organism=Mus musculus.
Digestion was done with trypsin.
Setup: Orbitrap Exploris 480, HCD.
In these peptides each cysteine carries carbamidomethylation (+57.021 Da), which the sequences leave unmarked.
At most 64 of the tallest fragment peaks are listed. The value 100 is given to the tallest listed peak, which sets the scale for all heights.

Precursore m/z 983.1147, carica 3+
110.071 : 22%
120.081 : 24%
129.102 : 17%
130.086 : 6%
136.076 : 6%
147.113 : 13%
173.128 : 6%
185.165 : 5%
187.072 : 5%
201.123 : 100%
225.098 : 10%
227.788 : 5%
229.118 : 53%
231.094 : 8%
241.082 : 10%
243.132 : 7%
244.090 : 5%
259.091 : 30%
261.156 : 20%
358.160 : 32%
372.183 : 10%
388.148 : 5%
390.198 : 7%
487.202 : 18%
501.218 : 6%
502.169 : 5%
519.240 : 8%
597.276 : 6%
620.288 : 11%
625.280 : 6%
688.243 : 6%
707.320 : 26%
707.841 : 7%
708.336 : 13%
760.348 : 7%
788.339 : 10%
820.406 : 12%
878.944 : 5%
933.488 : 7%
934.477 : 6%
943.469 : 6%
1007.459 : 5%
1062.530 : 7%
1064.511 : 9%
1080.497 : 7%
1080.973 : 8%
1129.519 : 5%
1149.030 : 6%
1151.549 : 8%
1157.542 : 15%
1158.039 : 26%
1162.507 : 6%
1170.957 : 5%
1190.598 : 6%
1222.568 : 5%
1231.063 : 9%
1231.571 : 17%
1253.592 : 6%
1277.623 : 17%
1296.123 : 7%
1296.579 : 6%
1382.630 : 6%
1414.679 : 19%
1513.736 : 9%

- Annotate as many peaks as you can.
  {"y1 +K": 147.113, "y2 +N": 261.156, "y3 +E": 390.198, "y4 +E": 519.240, "y5 +T": 620.288, "y6 +S": 707.320, "y7 +L": 820.406, "y8 +L": 933.488, "y9 +E": 1062.530, "y10 +Q": 1190.598, "y11 +S": 1277.623, "y12 +H": 1414.679, "y12²⁺": 707.841, "y13 +V": 1513.736, "y18²⁺": 1064.511, "y20²⁺ +GE": 1157.542, "y21²⁺ +F": 1231.063, "b2 +DL": 229.118, "b3 +E": 358.160, "b4 +E": 487.202, "y1-H2O": 129.102, "y1-NH3": 130.086, "y20-NH3²⁺": 1149.030, "y21-NH3²⁺": 1222.568, "a2": 201.123, "internal GE": 187.072, "internal HS": 225.098, "internal EE-H2O": 241.082, "internal LE": 243.132, "internal EE": 259.091, "internal EEEI": 501.218, "H immonium": 110.071, "F immonium": 120.081, "y20²⁺ 13C": 1158.039, "y21²⁺ 13C": 1231.571}

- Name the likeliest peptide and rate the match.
  DLEEFGENEEEIVHSQELLSTEENK 99%

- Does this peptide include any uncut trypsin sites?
  Missed sites: 0.

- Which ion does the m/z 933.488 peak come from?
  The peak at m/z 933.488 belongs to y8, i.e. the last 8 residues (LLSTEENK), charge 1+.

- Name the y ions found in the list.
  y1, y2, y3, y4, y5, y6, y7, y8, y9, y10, y11, y12, y13, y18, y20 and y21.